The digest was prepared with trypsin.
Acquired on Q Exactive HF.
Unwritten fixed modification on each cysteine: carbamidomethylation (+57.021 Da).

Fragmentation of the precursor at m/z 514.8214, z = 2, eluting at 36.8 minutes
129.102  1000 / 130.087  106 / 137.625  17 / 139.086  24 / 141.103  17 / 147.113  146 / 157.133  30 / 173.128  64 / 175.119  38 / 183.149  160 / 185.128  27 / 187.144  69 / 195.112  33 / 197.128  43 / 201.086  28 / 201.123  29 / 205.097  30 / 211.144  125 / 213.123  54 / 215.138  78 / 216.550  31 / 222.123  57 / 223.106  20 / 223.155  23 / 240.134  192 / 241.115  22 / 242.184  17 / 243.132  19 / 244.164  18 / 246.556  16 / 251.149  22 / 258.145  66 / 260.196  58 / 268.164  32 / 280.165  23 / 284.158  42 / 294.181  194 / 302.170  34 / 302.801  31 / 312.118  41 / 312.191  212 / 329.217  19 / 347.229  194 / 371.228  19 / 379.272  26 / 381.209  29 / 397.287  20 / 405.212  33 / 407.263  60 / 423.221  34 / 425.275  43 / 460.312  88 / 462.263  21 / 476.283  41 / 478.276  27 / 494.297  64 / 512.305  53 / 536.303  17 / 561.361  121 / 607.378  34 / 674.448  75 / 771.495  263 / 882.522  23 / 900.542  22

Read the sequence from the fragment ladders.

In neutral form, the 2+ precursor at m/z 514.8214 has a mass of 1027.628 Da.

The y ions, taken from the C-terminus, build up from water plus a proton (19.018):
y1 147.113: +128.095 = K
y2 260.196: +113.083 = L/I
y3 347.229: +87.033 = S
y4 460.312: +113.083 = L/I
y5 561.361: +101.049 = T
y6 674.448: +113.087 = L/I
y7 771.495: +97.047 = P
y8 900.542: +129.047 = E
Difference between MH+ and the last y ion: 128.09 = K

Stepping through the b ions from the N-terminus, beginning from a proton (1.007):
b2 258.145: +257.138 = a mass that would fit E + K, or R + T
b ion 882.522: +624.377 = a gap (residues unknown)
Gap between the last b ion and the whole peptide (MH+, less water): 128.10 = K

The assignment is KEPLTISLK, and calculation gives its mass as 1027.628 Da. The ladders do not distinguish L from I.

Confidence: 99%
Fragment ions: 129.102 -> y(1)-H2O, 130.087 -> y(1)-NH3, 147.113 -> y(1), 240.134 -> b(2)-H2O, 241.115 -> b(2)-NH3, 242.184 -> y(2)-H2O, 258.145 -> b(2), 260.196 -> y(2), 284.158 -> internal TIS-H2O, 294.181 -> internal PLT-H2O, 302.170 -> internal TIS, 312.191 -> internal PLT, 329.217 -> y(3)-H2O, 347.229 -> y(3), 425.275 -> internal PLTI, 460.312 -> y(4), 512.305 -> internal PLTIS, 561.361 -> y(5), 674.448 -> y(6), 771.495 -> y(7), 882.522 -> b(8), 900.542 -> y(8)